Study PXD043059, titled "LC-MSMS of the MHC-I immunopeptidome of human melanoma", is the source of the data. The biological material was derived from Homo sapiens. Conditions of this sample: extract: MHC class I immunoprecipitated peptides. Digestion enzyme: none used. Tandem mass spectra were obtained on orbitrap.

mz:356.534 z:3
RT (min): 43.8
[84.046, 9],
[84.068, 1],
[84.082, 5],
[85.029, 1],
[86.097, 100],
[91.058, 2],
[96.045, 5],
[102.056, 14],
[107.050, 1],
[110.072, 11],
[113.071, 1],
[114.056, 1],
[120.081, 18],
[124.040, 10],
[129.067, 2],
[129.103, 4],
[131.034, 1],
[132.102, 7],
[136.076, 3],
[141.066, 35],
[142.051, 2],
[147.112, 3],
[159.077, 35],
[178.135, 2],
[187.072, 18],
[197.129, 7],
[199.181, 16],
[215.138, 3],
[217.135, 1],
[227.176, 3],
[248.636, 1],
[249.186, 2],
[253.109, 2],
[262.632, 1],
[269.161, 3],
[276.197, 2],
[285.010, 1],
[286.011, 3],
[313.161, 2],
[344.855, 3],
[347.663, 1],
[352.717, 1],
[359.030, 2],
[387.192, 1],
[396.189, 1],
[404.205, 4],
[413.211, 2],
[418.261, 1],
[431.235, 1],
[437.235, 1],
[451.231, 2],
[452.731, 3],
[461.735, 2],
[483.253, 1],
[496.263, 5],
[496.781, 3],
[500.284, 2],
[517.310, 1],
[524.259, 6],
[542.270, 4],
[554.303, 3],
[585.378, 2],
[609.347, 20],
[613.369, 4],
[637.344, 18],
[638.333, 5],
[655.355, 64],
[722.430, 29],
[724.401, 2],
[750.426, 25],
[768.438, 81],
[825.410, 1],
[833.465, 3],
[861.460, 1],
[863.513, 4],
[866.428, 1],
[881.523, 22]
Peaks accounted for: imm(L/I) 86.097, y6 768.438, y5 655.355, a2 159.077, y6-H2O 750.426, y7 881.523, b2 187.072, y5-H2O 637.344, int(IL-CO) 199.181, imm(E) 102.056, imm(H) 110.072, imm(E-H2O) 84.046, int(LT-H2O) 197.129, y1 132.102, int(TREH) 524.259, y5-NH3 638.333, y7-H2O 863.513, y8-H2O 2+ 496.781, y2 269.161, y4 554.303, int(LT) 215.138, int(IL) 227.176, int(LTRE) 500.284
Candidate: GEILTREHI, probability 99%
Modified residues: none
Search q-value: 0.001
Protein match: Centrosomal protein kizuna (KIZ, Q2M2Z5)
Position in protein: 301-309
Species: Homo sapiens